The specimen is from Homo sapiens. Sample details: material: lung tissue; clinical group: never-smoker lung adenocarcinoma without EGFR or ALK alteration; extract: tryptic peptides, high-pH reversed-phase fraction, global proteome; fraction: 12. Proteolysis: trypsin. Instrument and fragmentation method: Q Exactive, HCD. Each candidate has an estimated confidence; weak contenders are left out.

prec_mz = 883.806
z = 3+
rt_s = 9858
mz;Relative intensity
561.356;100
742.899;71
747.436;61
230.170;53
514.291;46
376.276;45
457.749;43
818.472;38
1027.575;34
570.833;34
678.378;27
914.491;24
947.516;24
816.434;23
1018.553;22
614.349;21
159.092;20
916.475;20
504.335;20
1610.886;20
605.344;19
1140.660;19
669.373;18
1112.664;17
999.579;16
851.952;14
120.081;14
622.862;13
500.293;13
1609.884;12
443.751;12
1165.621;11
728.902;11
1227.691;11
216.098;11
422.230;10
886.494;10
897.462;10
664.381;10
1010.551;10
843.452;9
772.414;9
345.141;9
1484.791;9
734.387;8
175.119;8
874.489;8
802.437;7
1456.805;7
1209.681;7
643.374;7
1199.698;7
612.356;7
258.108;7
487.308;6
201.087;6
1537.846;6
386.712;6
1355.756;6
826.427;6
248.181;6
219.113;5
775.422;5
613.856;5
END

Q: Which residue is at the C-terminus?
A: The residue is lysine (K).

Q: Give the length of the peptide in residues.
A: It contains 19 residues.

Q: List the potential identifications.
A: (+229.16)-RQEEAALLSQEFAEAWGQK(+229.16) 0.99

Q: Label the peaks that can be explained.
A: 561.36: y3, 742.90: b11++, 747.44: y4, 230.17: intact tag, 514.29: b7++, 376.28: y1, 457.75: b6++, 818.47: y5, 1027.58: b7, 570.83: b8++, 678.38: b10++, 914.49: b6, 947.52: y6, 816.43: b12++, 1018.55: y7, 614.35: b9++, 159.09: Imm-W, 916.48: b14++, 504.34: y2, 605.34: b9-H2O++, 1140.66: b8, 669.37: b10-H2O++, 1112.66: a8, 999.58: a7, 851.95: b13++, 120.08: Imm-F, 1165.62: y8, 1227.69: b9, 216.10: int SQ, 422.23: b5++, 886.49: a6, 897.46: b6-NH3, 1010.55: b7-NH3, 843.45: b5, 772.41: b4, 345.14: int SQE, 1484.79: b11, 734.39: b11-NH3++, 1456.81: a11, 1209.68: b9-H2O, 643.37: b3, 1199.70: a9, 258.11: int QE, 487.31: y2-NH3, 201.09: int EA, 386.71: b4++, 1355.76: b10, 826.43: b5-NH3, 219.11: int FA

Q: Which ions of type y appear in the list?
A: y1, y2, y3, y4, y5, y6, y7 and y8.